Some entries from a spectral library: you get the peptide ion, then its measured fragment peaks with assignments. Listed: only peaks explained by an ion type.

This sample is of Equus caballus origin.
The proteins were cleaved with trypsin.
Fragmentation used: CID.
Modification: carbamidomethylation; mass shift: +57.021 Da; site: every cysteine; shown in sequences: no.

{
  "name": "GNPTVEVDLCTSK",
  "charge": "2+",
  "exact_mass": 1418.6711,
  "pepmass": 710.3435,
  "moz": [70.065, 72.081, 84.081, 86.097, 147.114, 155.046, 171.114, 172.072, 181.099, 199.108, 229.119, 234.144, 269.124, 335.191, 352.159, 353.143, 370.170, 427.217, 451.229, 469.244, 495.219, 526.284, 608.299, 615.803, 624.811, 679.345, 697.352, 701.339, 701.836, 723.337, 822.401, 933.441, 951.443, 1050.510, 1151.557, 1248.606],
  "RelativeIntensity": [322, 47, 42, 226, 129, 160, 265, 180, 60, 85, 61, 30, 50, 76, 127, 37, 127, 82, 206, 65, 154, 29, 95, 64, 1000, 27, 46, 99, 250, 201, 166, 34, 372, 158, 84, 44],
  "ann": ["immonium P", "immonium V", "immonium K-NH3", "immonium L/I", "y1", "b2-NH3", "internal PT-CO", "b2", "internal PT-H2O", "internal PT", "internal VE", "y2", "b3", "y3", "b4-H2O", "b4-NH3", "b4", "internal PTVE", "b5-H2O", "b5", "y4", "internal PTVEV", "y5", "y11-H2O++", "y11++", "b7-H2O", "b7", "precursor-H2O++", "precursor-NH3++", "y6", "y7", "y8-H2O", "y8", "y9", "y10", "y11"]
}
Chance of being right: 0.99